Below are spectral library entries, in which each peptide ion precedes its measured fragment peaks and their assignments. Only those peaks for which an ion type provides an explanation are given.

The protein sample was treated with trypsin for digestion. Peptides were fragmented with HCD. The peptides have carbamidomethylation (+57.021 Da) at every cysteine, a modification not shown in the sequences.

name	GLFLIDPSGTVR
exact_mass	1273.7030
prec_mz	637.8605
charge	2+
120.081=98 <Imm-F> | 143.118=14 <a2> | 171.113=14 <b2> | 175.119=11 <y1> | 201.123=4 <int TV> | 233.165=15 <int LF-CO>
261.160=12 <int LF> | 308.675=3 <y6^2+> | 318.181=43 <b3> | 403.271=5 <a4> | 431.265=9 <b4> | 598.335=4 <y6-H2O>
616.342=100 <y6> | 731.368=27 <y7> | 844.452=24 <y8> | 957.536=11 <y9>
Conf.: near certain, 99%

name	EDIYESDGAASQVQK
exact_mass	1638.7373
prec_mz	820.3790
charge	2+
129.103=16 <y1-H2O> | 136.076=65 <Imm-Y> | 147.113=20 <y1> | 217.083=14 <a2> | 227.067=28 <b2-H2O> | 245.077=100 <b2>
258.147=20 <y2-NH3> | 265.119=15 <int YE-CO> | 275.172=12 <y2> | 277.155=11 <int IY> | 293.113=28 <int YE> | 358.161=44 <b3>
374.239=20 <y3> | 589.330=27 <y5> | 660.370=27 <y6> | 788.427=30 <y8> | 903.449=19 <y9> | 990.483=56 <y10>
1119.528=35 <y11> | 1282.591=24 <y12> | 1283.594=24 <y12 iso1>
Conf.: near certain, 99%

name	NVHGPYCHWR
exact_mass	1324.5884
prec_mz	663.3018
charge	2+
110.072=100 <Imm-H> | 136.076=9 <Imm-Y> | 167.093=8 <int HG-CO> | 175.120=19 <y1> | 186.124=28 <a2> | 195.088=24 <int HG>
333.166=19 <b3-H2O> | 351.177=22 <b3> | 361.196=6 <y2> | 408.198=4 <b4> | 488.219=12 <y7^2+> | 498.259=5 <y3>
556.746=48 <y8^2+> | 654.786=4 <precursor-NH3^2+> | 658.288=7 <y4> | 918.405=42 <y6> | 958.394=8 <y7-NH3> | 975.424=72 <y7>
1112.480=18 <y8>
Conf.: near certain, 99%

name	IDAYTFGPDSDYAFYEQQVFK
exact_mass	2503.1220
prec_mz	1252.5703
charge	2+
213.087=14 <int PD> | 221.129=14 <int TF-CO> | 229.118=61 <b2> | 249.123=17 <int TF> | 265.119=14 <int YT> | 294.181=29 <y2>
300.122=13 <int PDS> | 300.155=66 <b3> | 336.155=19 <int AYT> | 350.135=18 <int DAY> | 415.148=19 <int PDSD> | 417.176=14 <int FGPD>
521.308=16 <y4> | 546.257=19 <b5-H2O> | 632.341=17 <y5-NH3> | 649.369=27 <y5> | 778.416=42 <y6> | 941.477=43 <y7>
1088.547=53 <y8> | 1159.578=27 <y9> | 1322.656=35 <y10> | 1524.716=24 <y12> | 1736.791=39 <y14> | 1737.803=57 <y14 iso1>
1793.802=100 <y15> | 1940.873=28 <y16>
Conf.: near certain, 99%